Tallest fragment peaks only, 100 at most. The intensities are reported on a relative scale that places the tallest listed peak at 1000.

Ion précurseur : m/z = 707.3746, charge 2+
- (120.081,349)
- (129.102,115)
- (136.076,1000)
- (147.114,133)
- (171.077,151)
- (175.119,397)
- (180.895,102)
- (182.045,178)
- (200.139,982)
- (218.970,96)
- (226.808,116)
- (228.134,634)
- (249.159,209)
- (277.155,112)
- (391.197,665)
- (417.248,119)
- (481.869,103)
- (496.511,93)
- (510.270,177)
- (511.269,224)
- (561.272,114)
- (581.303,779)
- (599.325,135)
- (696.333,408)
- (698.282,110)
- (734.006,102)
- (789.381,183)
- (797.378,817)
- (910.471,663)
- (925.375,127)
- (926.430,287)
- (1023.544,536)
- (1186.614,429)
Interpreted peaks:
| m/z | ion |
|---|---|
| 175.119 | y1+ +R |
| 581.303 | y5+ |
| 696.333 | y6+ +N[+0.9840] |
| 797.378 | y7+ +T |
| 1023.544 | y9+ +LL |
| 1186.614 | y10+ +Y |
| 228.134 | b2+ +NL |
| 391.197 | b3+ +Y |
| 200.139 | a2+ |
| 249.159 | int LY-CO |
| 277.155 | int LY |
| 136.076 | Y immonium |
Call: NLYLLTN[+0.9840]SGVYR
Match confidence: 99%
Chemical formula: C64H100N16O20
Theoretical neutral mass: 1412.7300 Da
Precursor mass error: +3.3 ppm
Bond coverage: 6 of 11
Species: Olea europaea
Precursor neutral mass: 1412.735 Da
Residues the ladder does not order: N1-L2, S8-Y11

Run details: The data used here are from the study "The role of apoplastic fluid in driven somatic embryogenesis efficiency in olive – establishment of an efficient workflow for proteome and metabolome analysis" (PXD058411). Organism(s): Olea europaea subsp. europaea. Proteolysis was carried out with trypsin. The instrument was Orbitrap Exploris 240.